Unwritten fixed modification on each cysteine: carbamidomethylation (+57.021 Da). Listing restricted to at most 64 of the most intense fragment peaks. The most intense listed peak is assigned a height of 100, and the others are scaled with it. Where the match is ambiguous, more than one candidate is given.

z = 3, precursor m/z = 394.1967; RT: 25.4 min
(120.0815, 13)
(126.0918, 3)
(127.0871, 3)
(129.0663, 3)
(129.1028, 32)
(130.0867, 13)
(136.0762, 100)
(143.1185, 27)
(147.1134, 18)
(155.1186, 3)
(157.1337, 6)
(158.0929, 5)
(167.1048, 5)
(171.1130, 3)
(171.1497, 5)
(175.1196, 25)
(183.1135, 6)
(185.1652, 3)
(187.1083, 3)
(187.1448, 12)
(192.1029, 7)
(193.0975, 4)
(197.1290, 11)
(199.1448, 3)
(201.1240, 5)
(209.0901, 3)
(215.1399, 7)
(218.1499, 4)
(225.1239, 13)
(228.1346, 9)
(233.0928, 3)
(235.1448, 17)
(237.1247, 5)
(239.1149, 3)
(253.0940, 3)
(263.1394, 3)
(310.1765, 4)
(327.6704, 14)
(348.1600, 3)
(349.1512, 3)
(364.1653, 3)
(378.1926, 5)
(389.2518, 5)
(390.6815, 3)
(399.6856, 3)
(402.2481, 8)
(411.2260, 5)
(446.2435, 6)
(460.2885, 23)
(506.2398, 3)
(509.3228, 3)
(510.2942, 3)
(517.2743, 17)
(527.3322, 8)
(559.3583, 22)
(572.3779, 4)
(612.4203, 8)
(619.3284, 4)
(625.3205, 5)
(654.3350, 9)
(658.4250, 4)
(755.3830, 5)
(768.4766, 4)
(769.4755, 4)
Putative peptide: YVYTHDINR (confident, 99%)
Modifications: none; Precursor mass error: +0.8 ppm; Intensity explained: 36%; Cleavages seen: 6 of 8; Observed mass: 1179.568 Da; Order not fixed by the main ion series: Y1-V2, I7-N8
Fragment assignments:
136.0762,imm Y
175.1196,y_1
517.2743,y_4
235.1448,a_2
327.6704,y_5++
654.3350,y_5
402.2481,y_3
158.0929,y_1-NH3
755.3830,y_6
378.1926,y_6++
263.1394,b_2

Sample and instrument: Sample details: organism: Clostridium kluyveri-dominated enrichment culture; material: cell pellet; medium: mineral medium. The digest was prepared with trypsin. Run on Q Exactive, fragmented with HCD.